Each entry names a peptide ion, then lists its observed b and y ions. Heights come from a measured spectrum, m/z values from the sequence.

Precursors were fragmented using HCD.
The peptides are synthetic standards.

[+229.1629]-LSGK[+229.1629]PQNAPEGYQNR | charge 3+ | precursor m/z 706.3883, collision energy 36
175.119/31 "y1"
289.162/5 "y2"
343.254/33 "b1"
417.220/3 "y3"
422.786/68 "b4++"
430.286/13 "b2"
432.204/5 "y7++"
487.308/7 "b3"
535.342/32 "b6++"
592.364/90 "b7++"
627.882/100 "b8++"
637.305/64 "y5"
676.409/3 "b9++"
740.930/43 "b10++"
766.348/7 "y6"
769.441/33 "b11++"
815.929/6 "y12++"
850.972/24 "b12++"
863.401/88 "y7"
887.955/47 "y14++"
915.002/10 "b13++"
934.438/27 "y8"
972.023/38 "b14++"
1048.481/23 "y9"
1176.539/6 "y10"
1254.757/5 "b8"
1273.592/62 "y11"

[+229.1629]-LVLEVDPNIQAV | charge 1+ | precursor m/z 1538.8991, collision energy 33
317.182/1 "y3"
343.254/17 "b1"
442.323/26 "b2"
555.407/18 "b3"
641.362/5 "y6"
684.449/49 "b4"
783.518/23 "b5"
898.545/100 "b6"
995.597/2 "b7"
1109.640/13 "b8"
1222.724/9 "b9"
1350.783/6 "b10"
1421.820/2 "b11"

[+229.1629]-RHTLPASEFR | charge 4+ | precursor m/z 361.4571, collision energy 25
175.119/12 "y1"
246.492/2 "b4+++"
262.169/2 "b2++"
269.635/2 "y4++"
312.693/10 "b3++"
322.187/36 "y2"
353.680/2 "y6++"
369.235/100 "b4++"
386.271/1 "b1"
417.761/12 "b5++"
451.230/14 "y3"
453.280/35 "b6++"
496.796/7 "b7++"
538.262/27 "y4"
609.299/5 "y5"
706.352/2 "y6"
737.462/2 "b4"

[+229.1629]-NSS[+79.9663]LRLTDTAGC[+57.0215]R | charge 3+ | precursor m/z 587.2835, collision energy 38
175.119/52 "y1"
335.150/3 "y2"
344.213/17 "b1"
392.171/11 "y3"
431.245/5 "b2"
434.218/5 "b5++"
463.208/15 "y4"
525.261/8 "y9++"
564.256/100 "y5"
581.803/51 "y10++"
598.797/4 "b8++"
679.283/27 "y6"
780.331/25 "y7"
893.415/26 "y8"

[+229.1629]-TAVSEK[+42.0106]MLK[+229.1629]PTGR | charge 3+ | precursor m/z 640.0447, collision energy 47
175.119/65 "y1"
232.140/20 "y2"
331.218/72 "b1"
394.253/7 "y5++"
402.255/99 "b2"
430.241/100 "y4"
501.323/68 "b3"
588.355/44 "b4"
601.368/20 "y8++"
709.405/8 "y10++"
717.398/45 "b5"
758.940/7 "y11++"
787.499/14 "y5"
887.504/47 "b6"
900.583/16 "y6"
1018.544/15 "b7"
1031.623/11 "y7"
1131.628/6 "b8"
1201.729/9 "y8"
1417.803/14 "y10"

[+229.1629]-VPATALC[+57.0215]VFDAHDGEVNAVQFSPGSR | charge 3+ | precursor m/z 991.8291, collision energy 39
175.119/29 "y1"
252.132/11 "y5++"
262.151/2 "y2"
329.239/100 "b1"
416.225/39 "y4"
497.328/15 "b3"
503.257/21 "y5"
598.376/29 "b4"
650.326/18 "y6"
669.413/66 "b5"
756.398/3 "b12++"
778.384/24 "y7"
782.497/48 "b6"
800.379/3 "y15++"
813.911/6 "b13++"
842.422/7 "b14++"
877.453/19 "y8"
906.943/3 "b15++"
942.528/38 "b7"
948.490/22 "y9"
1041.596/13 "b8"
1062.533/30 "y10"
1161.601/25 "y11"
1188.665/5 "b9"
1290.644/7 "y12"
1303.692/23 "b10"
1347.665/61 "y13"
1374.729/11 "b11"
1462.692/36 "y14"
1599.751/12 "y15"
1670.788/11 "y16"
1785.815/4 "y17"
1932.883/5 "y18"

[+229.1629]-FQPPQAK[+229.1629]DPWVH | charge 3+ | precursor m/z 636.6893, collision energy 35
156.077/70 "y1"
255.145/19 "y2"
377.239/14 "b1"
441.224/2 "y3"
505.297/47 "b2"
538.277/15 "y4"
602.350/2 "b3"
628.382/13 "b7++"
685.895/100 "b8++"
702.385/4 "y10++"
734.422/7 "b9++"
827.461/32 "b5"
876.995/13 "b11++"
898.498/2 "b6"
1081.599/1 "y7"
1306.711/1 "y9"

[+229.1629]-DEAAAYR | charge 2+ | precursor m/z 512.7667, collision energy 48
175.119/97 "y1"
338.182/12 "y2"
345.197/40 "b1"
409.219/8 "y3"
474.240/68 "b2"
480.257/6 "y4"
545.277/100 "b3"
551.294/23 "y5"
616.314/89 "b4"
680.336/32 "y6"
687.351/22 "b5"

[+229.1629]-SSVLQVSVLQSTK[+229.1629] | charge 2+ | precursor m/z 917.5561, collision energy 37
317.202/29 "b1"
376.276/44 "y1"
404.234/67 "b2"
477.323/34 "y2"
503.303/90 "b3"
564.355/56 "y3"
616.387/75 "b4"
692.414/39 "y4"
744.445/100 "b5"
805.498/44 "y5"
843.514/43 "b6"
904.567/15 "y6"
930.546/36 "b7"
991.599/46 "y7"
1029.614/14 "b8"
1090.667/21 "y8"
1142.698/13 "b9"
1218.725/13 "y9"
1270.757/6 "b10"
1331.810/10 "y10"
1357.789/2 "b11"
1430.878/2 "y11"
1517.910/2 "y12"

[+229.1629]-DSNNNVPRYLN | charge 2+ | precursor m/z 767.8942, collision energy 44
133.061/17 "y1"
246.145/6 "y2"
345.197/89 "b1"
432.229/35 "b2"
546.272/54 "b3"
563.794/14 "b8++"
565.309/2 "y4"
645.325/27 "b9++"
660.315/80 "b4"
662.362/14 "y5"
701.867/2 "b10++"
761.430/4 "y6"
774.358/100 "b5"
873.426/19 "b6"
875.473/3 "y7"
970.479/1 "b7"
989.516/2 "y8"
1190.591/6 "y10"
1289.644/2 "b9"

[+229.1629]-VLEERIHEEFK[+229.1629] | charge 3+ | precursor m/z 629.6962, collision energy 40
329.239/97 "b1"
376.276/77 "y1"
428.758/36 "b5++"
442.323/57 "b2"
459.748/36 "y5++"
485.300/4 "b6++"
523.344/81 "y2"
553.830/15 "b7++"
571.365/78 "b3"
594.340/30 "y7++"
618.351/21 "b8++"
652.387/89 "y3"
658.862/61 "y8++"
682.872/27 "b9++"
700.408/42 "b4"
723.383/10 "y9++"
756.406/8 "b10++"
779.925/48 "y10++"
781.429/100 "y4"
918.488/66 "y5"
1031.572/27 "y6"
1106.652/5 "b7"
1235.695/5 "b8"
1364.737/5 "b9"
1558.843/13 "y10"